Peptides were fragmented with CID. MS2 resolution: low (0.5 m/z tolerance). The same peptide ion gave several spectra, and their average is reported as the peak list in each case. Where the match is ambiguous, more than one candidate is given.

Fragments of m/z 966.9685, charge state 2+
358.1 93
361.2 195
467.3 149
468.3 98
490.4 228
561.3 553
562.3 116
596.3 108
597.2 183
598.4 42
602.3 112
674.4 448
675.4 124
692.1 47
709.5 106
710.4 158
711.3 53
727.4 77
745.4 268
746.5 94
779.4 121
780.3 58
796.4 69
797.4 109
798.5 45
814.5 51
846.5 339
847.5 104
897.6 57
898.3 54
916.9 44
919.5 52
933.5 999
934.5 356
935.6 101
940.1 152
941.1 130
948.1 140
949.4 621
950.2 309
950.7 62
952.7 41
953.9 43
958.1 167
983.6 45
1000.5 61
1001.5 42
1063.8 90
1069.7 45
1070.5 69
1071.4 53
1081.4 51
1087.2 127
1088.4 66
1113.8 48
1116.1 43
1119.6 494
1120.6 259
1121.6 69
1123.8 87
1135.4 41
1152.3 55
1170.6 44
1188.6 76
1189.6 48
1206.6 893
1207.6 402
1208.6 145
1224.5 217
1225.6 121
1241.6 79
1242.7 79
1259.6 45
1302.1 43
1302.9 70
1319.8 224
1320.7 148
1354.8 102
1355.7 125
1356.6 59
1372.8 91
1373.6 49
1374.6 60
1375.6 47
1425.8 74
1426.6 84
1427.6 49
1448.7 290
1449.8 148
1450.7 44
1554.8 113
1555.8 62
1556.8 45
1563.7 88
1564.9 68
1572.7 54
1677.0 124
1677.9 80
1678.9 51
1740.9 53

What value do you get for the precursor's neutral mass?
1931.922 Da, from (m/z − 1.00728) × 2.

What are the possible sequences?
QQLDELSWSTALAEGER
Chance of being right: 99%

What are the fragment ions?
y3 (361.2) | b4-18 (467.3) | y4 (490.4) | y5 (561.3) | y5+i (562.3) | b5-18 (596.3) | b5-17 (597.2) | y6 (674.4) | y6+i (675.4) | b6-18 (709.5) | b6-17 (710.4) | b6-17+i (711.3) | y7 (745.4) | y7+i (746.5) | b7-18 (796.4) | b7-17 (797.4) | b7-17+i (798.5) | b7 (814.5) | y8 (846.5) | y8+i (847.5) | y9 (933.5) | y9+i (934.5) | precursor-18^2 (958.1) | b8-17 (983.6) | b8 (1000.5) | b8+i (1001.5) | b9-17 (1070.5) | b9-17+i (1071.4) | y10 (1119.6) | y10+i (1120.6) | b10-18 (1170.6) | y11 (1206.6) | y11+i (1207.6) | b11-18 (1241.6) | b11-17 (1242.7) | b11 (1259.6) | y12 (1319.8) | y12+i (1320.7) | b12-17 (1355.7) | b12-17+i (1356.6) | b12 (1372.8) | b13-18 (1425.8) | y13 (1448.7) | y13+i (1449.8) | b14-18 (1554.8) | y14 (1563.7) | b14 (1572.7) | b16-18 (1740.9)

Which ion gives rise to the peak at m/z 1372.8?
m/z 1372.8 is identified as b12, representing the first 12 residues (QQLDELSWSTAL), charge 1+.